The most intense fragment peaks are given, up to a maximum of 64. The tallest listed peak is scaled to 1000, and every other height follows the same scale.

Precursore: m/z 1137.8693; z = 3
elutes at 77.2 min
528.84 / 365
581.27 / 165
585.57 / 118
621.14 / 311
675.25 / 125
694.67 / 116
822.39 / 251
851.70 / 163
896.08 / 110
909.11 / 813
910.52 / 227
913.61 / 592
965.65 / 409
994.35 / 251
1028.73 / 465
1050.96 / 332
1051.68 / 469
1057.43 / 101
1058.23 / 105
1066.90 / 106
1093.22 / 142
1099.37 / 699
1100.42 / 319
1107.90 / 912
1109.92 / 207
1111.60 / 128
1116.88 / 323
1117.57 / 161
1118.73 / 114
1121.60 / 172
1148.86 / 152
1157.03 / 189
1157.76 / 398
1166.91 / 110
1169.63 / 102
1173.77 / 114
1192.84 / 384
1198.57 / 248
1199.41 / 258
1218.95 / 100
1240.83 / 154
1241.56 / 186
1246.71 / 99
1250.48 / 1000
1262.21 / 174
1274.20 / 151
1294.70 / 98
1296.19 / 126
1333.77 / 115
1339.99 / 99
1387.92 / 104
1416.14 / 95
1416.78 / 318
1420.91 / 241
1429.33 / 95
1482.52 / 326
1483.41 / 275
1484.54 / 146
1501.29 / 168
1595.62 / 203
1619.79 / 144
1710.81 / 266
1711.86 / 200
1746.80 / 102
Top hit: [TMT6plex]-GMEQFPHLAFWQDLGNLVADGC[Carbamidomethyl]DFVC[Carbamidomethyl]R 99%
Theoretical neutral mass: 3410.5838 Da | Precursor mass error: +0.7 ppm | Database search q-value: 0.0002 | Source protein: Cation-dependent mannose-6-phosphate receptor (M6PR, P20645) | Location: 219-245 | Protein's organism: Homo sapiens | Observed mass: 3410.586 Da | Residues whose order the peaks leave open: G1-Q4, P6-H7, W11-Q12, G21-D23, F24-R27
Peaks accounted for: b7++ = 528.84, y4+ = 581.27, b8++ = 585.57, b9++ = 621.14, b4+ = 675.25, b10++ = 694.67, b5+ = 822.39, b12++ = 851.70, b13++ = 909.11, b14++ = 965.65, b15++ = 994.35, y8+ = 1028.73, b16++ = 1050.96, y9+ = 1099.37, y9+ isotope = 1100.42, b17++ = 1107.90, b18++ = 1157.03, b8+ = 1169.63, b19++ = 1192.84, y10+ = 1198.57, b9+ = 1240.83, b20++ = 1250.48, b10+ = 1387.92, b23++ = 1416.14, y13+ = 1482.52, y13+ isotope = 1483.41, y14+ = 1595.62, y15+ = 1710.81, y15+ isotope = 1711.86

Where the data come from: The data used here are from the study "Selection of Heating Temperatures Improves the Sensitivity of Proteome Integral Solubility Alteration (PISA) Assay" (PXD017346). Species of origin: Homo sapiens. The study evaluates how the choice of heating temperatures affects the sensitivity of the proteome integral solubility alteration (PISA) thermal shift assay. Human cell line lysate was treated with a ligand (here 10 mM NAD) or control, heated at selected temperatures (52 and 54 °C), and the soluble fractions were compared by TMT-based quantitative proteomics. The sample: material: cell line lysate. Digestion of the proteins employed trypsin. MS/MS on Orbitrap Fusion, fragmentation by CID. Fragment tolerance: 0.5 m/z.